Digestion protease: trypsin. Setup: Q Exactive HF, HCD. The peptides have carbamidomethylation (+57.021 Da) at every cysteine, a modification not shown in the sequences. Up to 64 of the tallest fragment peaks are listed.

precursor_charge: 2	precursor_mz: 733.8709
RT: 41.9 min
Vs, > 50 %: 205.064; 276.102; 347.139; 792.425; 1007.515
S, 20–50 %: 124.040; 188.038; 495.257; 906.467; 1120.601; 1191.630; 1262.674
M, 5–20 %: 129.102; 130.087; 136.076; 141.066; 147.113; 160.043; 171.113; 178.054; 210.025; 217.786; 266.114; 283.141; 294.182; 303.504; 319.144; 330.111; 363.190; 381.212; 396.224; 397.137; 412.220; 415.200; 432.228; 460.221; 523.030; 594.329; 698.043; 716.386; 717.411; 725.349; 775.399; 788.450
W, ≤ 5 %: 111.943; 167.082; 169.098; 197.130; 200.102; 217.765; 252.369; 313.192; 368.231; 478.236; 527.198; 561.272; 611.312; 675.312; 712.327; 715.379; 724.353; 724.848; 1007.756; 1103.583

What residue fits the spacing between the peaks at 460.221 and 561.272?
Observed difference: 101.051. Matching residue: threonine (T). Residue mass: 101.048.

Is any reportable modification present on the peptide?
Modified: yes (oxidation on M2).

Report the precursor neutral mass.
1465.727 Da, i.e. (m/z − 1.00728) × 2.

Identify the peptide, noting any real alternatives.
GM(+15.99)AAITNPTVNSFK [confident]

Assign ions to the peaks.
129.102: y1-H2O+; 130.087: y1-NH3+; 141.066: b2-CH4SO+; 147.113: y1+; 205.064: b2+; 276.102: b3+; 283.141: b4-CH4SO+; 294.182: y2+; 319.144: a4+; 347.139: b4+; 381.212: y3+; 396.224: b5-CH4SO+; 412.220: int(NPTV); 432.228: a5+; 460.221: b5+; 495.257: y4+; 561.272: b6+; 594.329: y5+; 611.312: b7-CH4SO+; 675.312: b7+; 775.399: y7-NH3+; 792.425: y7+; 906.467: y8+; 1007.515: y9+; 1103.583: y10-NH3+; 1120.601: y10+; 1191.630: y11+; 1262.674: y12+

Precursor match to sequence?
The theoretical value, m/z 733.8690, yields a relative error of +2.5 ppm.

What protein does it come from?
Glutamine synthetase (glnA, A0ABT6TFL8, Cohnella hashimotonis), residues 282 to 295.

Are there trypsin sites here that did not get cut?
No missed cleavages.